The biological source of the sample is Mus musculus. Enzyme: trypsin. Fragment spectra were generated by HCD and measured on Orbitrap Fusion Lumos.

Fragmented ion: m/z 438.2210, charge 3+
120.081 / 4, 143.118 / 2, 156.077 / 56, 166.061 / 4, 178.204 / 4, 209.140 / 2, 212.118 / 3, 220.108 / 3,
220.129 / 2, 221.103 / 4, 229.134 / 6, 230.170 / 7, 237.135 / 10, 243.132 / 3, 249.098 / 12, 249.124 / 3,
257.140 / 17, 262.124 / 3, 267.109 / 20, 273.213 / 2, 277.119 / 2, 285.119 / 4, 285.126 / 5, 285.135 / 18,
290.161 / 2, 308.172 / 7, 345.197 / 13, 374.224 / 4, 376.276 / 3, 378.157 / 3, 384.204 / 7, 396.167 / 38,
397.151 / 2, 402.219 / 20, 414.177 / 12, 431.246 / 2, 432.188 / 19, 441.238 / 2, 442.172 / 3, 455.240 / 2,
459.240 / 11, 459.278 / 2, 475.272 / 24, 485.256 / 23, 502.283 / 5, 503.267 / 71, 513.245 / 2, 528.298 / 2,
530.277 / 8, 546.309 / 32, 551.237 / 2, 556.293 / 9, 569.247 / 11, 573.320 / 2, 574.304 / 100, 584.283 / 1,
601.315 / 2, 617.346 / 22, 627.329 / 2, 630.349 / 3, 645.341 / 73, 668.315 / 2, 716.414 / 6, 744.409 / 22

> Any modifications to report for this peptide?
Yes, report a TMT 6/10/11-plex tag on the N-terminus.

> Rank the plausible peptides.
{"[TMT6plex]-DGTAAVHFEH": "high"}

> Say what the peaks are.
y1 (156.077) | y2 (285.119) | y3 (432.188) | y4 (569.247) | y4(2+) (285.126) | y5 (668.315) | b1 (345.197) | b2 (402.219) | b3 (503.267) | b4 (574.304) | b5 (645.341) | b6 (744.409) | b7(2+) (441.238) | y2-H2O (267.109) | y3-H2O (414.177) | y4-H2O (551.237) | b2-H2O (384.204) | b3-H2O (485.256) | b4-H2O (556.293) | b5-H2O (627.329) | a2 (374.224) | a3 (475.272) | a4 (546.309) | a5 (617.346) | a6 (716.414) | internal VH-CO (209.140) | internal VH (237.135) | internal FE-CO (249.124) | internal HF-CO (257.140) | internal FE (277.119) | internal HF (285.135) | internal AVH (308.172) | internal AVHF (455.240) | internal VHFE (513.245) | imm. F (120.081) | tag ion (230.170)